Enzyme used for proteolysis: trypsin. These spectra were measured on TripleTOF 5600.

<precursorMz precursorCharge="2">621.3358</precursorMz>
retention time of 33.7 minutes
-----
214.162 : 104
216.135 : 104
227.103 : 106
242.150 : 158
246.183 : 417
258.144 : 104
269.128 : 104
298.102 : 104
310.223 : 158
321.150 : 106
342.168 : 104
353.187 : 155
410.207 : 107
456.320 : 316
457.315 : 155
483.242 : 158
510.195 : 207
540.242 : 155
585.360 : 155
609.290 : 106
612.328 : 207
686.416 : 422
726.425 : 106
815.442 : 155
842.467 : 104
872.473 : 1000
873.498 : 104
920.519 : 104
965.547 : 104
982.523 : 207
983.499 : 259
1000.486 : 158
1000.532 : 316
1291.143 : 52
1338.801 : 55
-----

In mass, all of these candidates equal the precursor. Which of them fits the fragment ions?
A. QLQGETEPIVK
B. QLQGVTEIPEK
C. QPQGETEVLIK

Answer: A

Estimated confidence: 90%
Assignments: 227.10 is EP internal, 242.15 is b2, 246.18 is y2, 353.19 is b3-NH3, 410.21 is b4-NH3, 456.32 is y4, 585.36 is y5, 612.33 is p-H2O^2, 686.42 is y6, 815.44 is y7, 872.47 is y8, 982.52 is y9-H2O, 983.50 is y9-NH3, 1000.53 is y9